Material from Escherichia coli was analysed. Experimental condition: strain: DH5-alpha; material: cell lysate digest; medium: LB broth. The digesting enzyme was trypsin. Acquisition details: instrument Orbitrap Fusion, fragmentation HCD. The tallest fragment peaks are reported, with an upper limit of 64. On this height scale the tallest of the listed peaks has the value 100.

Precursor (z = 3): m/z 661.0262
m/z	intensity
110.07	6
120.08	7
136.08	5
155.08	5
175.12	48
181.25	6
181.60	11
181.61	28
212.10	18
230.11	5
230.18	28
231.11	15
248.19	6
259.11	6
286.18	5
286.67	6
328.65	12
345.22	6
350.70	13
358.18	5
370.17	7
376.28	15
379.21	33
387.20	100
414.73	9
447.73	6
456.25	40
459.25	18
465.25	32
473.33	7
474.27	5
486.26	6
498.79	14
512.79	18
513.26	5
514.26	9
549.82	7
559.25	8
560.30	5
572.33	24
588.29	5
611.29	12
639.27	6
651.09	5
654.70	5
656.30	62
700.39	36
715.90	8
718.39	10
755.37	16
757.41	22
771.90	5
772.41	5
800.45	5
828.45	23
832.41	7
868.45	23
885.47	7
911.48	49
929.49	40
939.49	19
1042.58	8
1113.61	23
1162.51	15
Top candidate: [TMT6plex]-NDLQGATLAIVPGDPDR
Confidence in the match: 0.99
PTMs: a TMT 6/10/11-plex tag on the N-terminus
Elemental formula: C82[13C]4H142N23[15N]O29
Theoretical neutral mass: 1980.0479 Da
Precursor mass error: +4.5 ppm
Cleavages seen: 13 of 16
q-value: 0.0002
Protein match: Uridine phosphorylase (udp, P12758)
Residues: 14-30
Residues whose order the peaks leave open: N1-D2, G13-D14, P15-D16
Explained peaks: internal-PG = 155.08, y1 = 175.12, internal-GAT-18 = 212.10, internal-GAT = 230.11, internal-ATL = 286.18, y6^2 = 328.65, y3-17 = 370.17, y3 = 387.20, b2 = 459.25, y5 = 559.25, b3 = 572.33, y6-17 = 639.27, y6 = 656.30, b4 = 700.39, y7 = 755.37, b5 = 757.41, a6 = 800.45, b6 = 828.45, y8 = 868.45, b7-18 = 911.48, b7 = 929.49, y9 = 939.49, b8 = 1042.58, b9 = 1113.61